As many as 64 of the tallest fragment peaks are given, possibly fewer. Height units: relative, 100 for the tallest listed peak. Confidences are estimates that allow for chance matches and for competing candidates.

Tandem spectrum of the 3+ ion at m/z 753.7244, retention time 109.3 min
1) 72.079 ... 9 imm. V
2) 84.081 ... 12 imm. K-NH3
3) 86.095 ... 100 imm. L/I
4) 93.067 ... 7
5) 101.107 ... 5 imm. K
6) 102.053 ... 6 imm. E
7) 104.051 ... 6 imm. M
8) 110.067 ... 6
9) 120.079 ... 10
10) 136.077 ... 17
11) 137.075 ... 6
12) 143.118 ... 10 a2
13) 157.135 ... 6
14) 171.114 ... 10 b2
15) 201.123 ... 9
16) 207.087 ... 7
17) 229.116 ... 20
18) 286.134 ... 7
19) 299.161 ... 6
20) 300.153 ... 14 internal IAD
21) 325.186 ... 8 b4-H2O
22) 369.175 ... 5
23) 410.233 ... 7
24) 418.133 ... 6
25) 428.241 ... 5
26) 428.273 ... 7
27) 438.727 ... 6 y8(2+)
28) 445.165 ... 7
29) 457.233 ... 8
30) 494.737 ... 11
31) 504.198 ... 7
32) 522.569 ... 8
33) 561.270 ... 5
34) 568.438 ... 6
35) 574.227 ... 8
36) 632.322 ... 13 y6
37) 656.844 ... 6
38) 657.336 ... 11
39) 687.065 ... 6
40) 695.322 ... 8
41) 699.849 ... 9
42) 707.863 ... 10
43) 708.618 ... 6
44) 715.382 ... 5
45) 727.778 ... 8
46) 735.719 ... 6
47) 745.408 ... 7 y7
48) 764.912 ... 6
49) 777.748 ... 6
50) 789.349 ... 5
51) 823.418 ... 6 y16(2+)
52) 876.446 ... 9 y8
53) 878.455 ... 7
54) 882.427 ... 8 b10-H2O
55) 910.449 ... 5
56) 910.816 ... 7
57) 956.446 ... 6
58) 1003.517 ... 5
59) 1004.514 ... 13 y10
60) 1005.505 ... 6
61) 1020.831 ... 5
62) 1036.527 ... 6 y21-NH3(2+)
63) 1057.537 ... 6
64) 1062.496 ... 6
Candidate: AVATISAGNDELIGAMIADAIDK (0.90)
Formula: C96H163N25O35S
Precursor error: +2.2 ppm
Order not fixed by the main ion series: A1-V2, A3-A7, G8-I13, G14-A15, A18-K23

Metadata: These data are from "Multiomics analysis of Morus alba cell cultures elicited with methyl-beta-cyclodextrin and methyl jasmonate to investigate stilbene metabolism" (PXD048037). The sample derives from Morus alba. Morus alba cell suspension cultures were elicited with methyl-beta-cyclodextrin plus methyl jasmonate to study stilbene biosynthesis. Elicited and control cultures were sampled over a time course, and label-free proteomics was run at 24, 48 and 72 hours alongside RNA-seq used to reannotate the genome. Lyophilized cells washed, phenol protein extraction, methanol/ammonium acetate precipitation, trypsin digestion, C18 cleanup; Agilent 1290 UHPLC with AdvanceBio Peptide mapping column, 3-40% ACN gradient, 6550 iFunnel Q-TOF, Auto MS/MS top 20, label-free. Recorded for this sample: material: suspension culture cells; extract: total protein, phenol extraction, tryptic digest. enzyme=trypsin. Mass spectrometer: 6550 iFunnel Q-TOF LC/MS. Fragmentation method: CID.